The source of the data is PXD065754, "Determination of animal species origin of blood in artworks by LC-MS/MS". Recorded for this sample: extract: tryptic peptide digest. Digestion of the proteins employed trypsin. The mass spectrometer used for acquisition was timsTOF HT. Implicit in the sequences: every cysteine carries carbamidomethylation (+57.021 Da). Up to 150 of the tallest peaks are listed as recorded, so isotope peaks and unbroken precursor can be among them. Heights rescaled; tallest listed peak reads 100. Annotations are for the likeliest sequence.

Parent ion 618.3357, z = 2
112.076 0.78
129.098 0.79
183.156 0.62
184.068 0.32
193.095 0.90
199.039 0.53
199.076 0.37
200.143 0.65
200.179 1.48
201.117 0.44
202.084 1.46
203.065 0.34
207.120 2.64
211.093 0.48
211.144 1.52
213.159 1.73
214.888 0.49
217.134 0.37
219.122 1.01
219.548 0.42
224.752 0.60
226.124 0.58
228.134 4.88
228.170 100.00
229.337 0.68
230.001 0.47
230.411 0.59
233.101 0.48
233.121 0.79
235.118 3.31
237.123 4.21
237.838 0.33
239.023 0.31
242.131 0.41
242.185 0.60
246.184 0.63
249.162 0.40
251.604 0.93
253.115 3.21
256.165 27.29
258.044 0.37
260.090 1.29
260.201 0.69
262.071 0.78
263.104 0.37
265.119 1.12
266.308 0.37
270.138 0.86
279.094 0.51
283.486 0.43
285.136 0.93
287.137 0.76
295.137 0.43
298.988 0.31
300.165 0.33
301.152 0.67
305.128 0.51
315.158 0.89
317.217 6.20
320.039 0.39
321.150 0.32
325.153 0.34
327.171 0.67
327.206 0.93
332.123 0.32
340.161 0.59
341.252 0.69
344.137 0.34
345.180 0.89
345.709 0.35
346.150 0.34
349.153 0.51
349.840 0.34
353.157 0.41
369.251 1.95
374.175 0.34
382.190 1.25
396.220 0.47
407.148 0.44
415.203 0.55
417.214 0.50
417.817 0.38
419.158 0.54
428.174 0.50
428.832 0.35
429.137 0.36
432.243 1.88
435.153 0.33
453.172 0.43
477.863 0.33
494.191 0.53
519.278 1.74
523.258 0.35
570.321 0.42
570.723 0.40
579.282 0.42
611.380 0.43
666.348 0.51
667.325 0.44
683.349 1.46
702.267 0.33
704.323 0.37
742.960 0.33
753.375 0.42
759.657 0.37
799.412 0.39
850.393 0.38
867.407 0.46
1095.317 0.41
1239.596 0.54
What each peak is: {"260.201": "y2", "317.217": "y3", "432.243": "y4", "519.278": "y5", "666.348": "y6", "753.375": "y7", "867.407": "y8", "256.165": "b2", "369.251": "b3", "570.321": "b5", "242.185": "y2-H2O", "850.393": "y8-NH3", "228.170": "a2", "341.252": "a3", "202.084": "int. NS", "203.065": "int. SD", "213.159": "int. VL", "228.134": "int. LN"}
Interpretation: K[+27.9949]VLNSFSDGLK
Posterior probability: 0.65
Also possible: [+27.9949]-KVLNSFSDGLK (prob. 0.20)